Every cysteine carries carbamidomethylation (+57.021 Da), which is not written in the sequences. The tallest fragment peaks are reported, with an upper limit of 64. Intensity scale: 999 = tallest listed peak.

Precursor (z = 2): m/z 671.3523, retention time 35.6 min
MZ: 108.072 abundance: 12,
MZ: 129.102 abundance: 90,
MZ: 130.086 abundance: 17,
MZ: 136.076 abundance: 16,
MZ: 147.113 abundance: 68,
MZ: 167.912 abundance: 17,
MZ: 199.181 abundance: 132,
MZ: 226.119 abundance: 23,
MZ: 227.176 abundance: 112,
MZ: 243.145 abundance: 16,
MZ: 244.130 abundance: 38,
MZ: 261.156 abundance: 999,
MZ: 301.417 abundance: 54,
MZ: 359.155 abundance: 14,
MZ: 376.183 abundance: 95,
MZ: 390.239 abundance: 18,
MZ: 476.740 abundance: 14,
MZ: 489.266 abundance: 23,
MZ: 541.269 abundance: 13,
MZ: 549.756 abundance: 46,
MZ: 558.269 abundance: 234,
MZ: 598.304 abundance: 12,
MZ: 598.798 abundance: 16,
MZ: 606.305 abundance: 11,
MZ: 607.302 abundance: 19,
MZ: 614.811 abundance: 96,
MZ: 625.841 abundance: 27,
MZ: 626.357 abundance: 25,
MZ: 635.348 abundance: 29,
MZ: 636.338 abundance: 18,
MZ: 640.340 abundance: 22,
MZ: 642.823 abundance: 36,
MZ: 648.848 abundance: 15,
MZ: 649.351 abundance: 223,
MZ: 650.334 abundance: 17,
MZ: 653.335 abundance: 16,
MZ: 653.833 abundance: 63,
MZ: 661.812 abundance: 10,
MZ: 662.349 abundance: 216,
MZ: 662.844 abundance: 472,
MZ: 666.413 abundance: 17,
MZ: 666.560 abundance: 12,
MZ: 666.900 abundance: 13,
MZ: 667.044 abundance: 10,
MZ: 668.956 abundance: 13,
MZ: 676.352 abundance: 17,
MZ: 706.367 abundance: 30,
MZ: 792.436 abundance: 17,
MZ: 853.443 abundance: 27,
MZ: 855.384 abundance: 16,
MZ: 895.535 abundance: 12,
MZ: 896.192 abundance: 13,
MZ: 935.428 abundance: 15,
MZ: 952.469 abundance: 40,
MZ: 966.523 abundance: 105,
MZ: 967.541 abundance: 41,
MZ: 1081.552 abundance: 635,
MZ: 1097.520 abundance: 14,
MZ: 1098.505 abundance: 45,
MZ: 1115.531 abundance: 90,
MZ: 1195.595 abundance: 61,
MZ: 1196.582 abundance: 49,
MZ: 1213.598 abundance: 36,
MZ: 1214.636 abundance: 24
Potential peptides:
  LLYCRFLDNK [confident, 99%]
Modified residues: only the fixed ones; Calculated monoisotopic mass: 1340.6911 Da; Bonds covered: 9 of 9; Precursor neutral mass: 1340.690 Da
Assignments:
129.10 → y1-18
130.09 → y1-17
136.08 → imm Y
147.11 → y1
199.18 → a2
227.18 → b2
243.15 → y2-18
244.13 → y2-17
261.16 → y2
359.16 → y3-17
376.18 → y3
390.24 → b3
476.74 → y7(2+)
489.27 → y4
549.76 → y8-17(2+)
558.27 → y8(2+)
598.30 → b9(2+)
614.81 → y9(2+)
636.34 → y5
662.35 → precursor-18(2+)
662.84 → precursor-17(2+)
706.37 → b5
792.44 → y6
853.44 → b6
952.47 → y7
966.52 → b7
1081.55 → b8
1097.52 → y8-18
1098.51 → y8-17
1115.53 → y8
1195.60 → b9

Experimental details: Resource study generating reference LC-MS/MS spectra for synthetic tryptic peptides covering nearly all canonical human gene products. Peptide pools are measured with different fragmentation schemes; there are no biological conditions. Sample details: run type: standard. The data were collected using HCD fragmentation. The sample consists of synthetic peptides.